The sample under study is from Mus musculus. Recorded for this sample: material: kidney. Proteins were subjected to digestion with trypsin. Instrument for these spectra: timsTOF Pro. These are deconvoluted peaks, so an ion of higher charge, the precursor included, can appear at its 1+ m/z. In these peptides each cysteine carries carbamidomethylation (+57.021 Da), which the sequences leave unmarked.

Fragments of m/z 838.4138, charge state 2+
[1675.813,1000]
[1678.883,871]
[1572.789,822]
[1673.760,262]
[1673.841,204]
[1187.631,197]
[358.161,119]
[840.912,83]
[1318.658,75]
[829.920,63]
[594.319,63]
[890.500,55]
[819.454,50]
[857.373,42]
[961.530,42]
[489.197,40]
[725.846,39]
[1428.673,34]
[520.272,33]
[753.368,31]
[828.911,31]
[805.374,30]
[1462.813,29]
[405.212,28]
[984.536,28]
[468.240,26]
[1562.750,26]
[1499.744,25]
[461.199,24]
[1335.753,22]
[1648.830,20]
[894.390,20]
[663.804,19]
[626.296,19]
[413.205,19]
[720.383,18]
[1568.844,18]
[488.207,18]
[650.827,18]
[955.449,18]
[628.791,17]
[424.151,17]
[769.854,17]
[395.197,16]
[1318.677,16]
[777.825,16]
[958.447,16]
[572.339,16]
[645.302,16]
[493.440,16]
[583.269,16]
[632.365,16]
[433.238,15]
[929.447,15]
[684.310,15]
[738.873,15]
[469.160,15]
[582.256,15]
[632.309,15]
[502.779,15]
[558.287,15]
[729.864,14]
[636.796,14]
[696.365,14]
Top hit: IDEMPEAAVK[Lactyl]STANK, fairly confident, 90%
Modified residues: lactylation on K10 | Calculated monoisotopic mass: 1674.8135 Da | Intensity explained: 37% | Cleavages seen: 9 of 14 | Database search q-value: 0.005 | From protein: Hepatoma-derived growth factor (Hdgf, P51859) | Residues: 30-44 | Neutral mass: 1674.813 Da
Ion assignments:
ion	m/z
b3	358.161
y4	433.238
b4	489.197
y5	520.272
y11(2+)	594.319
y12-H2O(2+)	650.827
b12-H2O(2+)	663.804
y6	720.383
y7	819.454
b8	857.373
y8	890.500
y9	961.530
y11	1187.631
y12	1318.658
y14	1562.750
precursor	1675.813